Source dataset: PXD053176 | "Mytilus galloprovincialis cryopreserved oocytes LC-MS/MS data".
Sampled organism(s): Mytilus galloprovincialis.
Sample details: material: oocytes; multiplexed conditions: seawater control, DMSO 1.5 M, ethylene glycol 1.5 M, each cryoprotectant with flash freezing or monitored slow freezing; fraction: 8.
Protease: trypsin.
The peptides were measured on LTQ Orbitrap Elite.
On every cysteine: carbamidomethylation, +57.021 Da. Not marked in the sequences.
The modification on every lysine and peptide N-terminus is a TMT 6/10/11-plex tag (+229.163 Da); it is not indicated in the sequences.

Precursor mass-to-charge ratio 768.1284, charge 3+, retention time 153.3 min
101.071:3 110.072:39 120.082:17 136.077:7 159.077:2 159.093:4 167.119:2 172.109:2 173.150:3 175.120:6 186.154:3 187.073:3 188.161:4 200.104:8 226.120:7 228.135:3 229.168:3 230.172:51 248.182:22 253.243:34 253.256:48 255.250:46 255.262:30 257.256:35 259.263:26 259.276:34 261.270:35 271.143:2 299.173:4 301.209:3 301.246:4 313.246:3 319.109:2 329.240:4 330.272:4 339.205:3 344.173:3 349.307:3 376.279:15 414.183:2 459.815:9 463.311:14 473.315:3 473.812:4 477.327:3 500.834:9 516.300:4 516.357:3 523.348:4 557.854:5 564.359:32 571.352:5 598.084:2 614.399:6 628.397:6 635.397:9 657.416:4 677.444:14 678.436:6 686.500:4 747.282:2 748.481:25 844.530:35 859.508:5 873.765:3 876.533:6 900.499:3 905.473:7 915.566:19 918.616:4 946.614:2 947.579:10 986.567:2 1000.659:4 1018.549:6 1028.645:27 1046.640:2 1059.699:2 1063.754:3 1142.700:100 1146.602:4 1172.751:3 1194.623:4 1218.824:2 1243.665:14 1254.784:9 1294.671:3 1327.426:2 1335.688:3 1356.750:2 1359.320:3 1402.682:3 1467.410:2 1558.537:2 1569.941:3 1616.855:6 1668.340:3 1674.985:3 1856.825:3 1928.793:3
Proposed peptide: VKPYLPQICGTILWR
Certainty: 0.90
Also possible: none close
PTMs: only the fixed ones
Elemental formula: C103[13C]8H178N24[15N]2O24S
Theoretical neutral mass: 2301.3437 Da
Share of listed intensity explained: 13%
From protein: Splicing factor 3B subunit 1 (MGAL_10B092349B, A0A8B6BL43)
Protein positions: 961-975
Organism: Mytilus galloprovincialis
Observed mass: 2301.363 Da
Stretches of unproven order: P3-Y4, C9-W14
Fragment assignments:
- Imm-Q, 101.071
- Imm-Y, 136.077
- Imm-W, 159.093
- y1, 175.120
- whole tag, 230.172
- a1, 301.246
- b1, 329.240
- y2-NH3, 344.173
- b4(2+), 473.812
- b2, 686.500
- y7, 905.473
- a4, 918.616
- b4, 946.614
- y8, 1018.549
- b5, 1059.699
- y9, 1146.602
- y10, 1243.665
- y11, 1356.750
- y13, 1616.855
Another precursor seems to contribute: AKADAINIVAQAITSK (3+), giving y1 376.279, y2 463.311, y3 564.359, y4 677.444, y5 748.481, b4 844.530, y6 876.533, b5 915.566, y7 947.579, y8 1046.640, b7 1142.700